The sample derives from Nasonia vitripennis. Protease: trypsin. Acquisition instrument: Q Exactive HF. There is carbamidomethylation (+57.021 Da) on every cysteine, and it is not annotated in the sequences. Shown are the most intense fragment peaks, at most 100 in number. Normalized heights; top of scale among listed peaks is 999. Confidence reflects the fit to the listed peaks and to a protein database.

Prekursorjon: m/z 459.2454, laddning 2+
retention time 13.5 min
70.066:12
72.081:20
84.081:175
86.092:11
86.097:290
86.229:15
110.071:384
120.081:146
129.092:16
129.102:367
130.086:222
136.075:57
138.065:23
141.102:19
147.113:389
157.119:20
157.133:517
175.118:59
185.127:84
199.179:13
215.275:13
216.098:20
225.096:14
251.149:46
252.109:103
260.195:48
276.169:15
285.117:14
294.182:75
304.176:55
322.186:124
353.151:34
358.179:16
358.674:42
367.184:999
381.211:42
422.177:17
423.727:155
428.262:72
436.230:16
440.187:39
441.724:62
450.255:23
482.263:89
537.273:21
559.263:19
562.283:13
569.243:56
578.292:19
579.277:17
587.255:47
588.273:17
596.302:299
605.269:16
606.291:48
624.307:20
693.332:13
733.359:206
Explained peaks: imm(K-NH3) (84.08), imm(L/I) (86.10), imm(H) (110.07), imm(F) (120.08), y1-H2O (129.10), y1-NH3 (130.09), y1 (147.11), a2 (157.13), b2 (185.13), NT internal (216.10), LH internal (251.15), HN internal (252.11), y2-H2O (276.17), y2 (294.18), b3-H2O (304.18), b3 (322.19), y6-H2O²⁺ (358.18), y6-NH3²⁺ (358.67), y6²⁺ (367.18), y3 (381.21), y7²⁺ (423.73), b4 (436.23), HNTS internal (440.19), y4 (482.26), b5 (537.27), y5-H2O (578.29), y5-NH3 (579.28), y5 (596.30), b6-H2O (606.29), b6 (624.31), y6 (733.36)
Putative peptide: ALHNTSFK
Conf.: near certain, 99%
Other candidates: nothing close
Elemental formula: C41H64N12O12 | Monoisotopic mass: 916.4767 Da | Bonds covered: 7 of 7 | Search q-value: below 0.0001 | Neutral mass: 916.476 Da | Residues the ladder does not order: none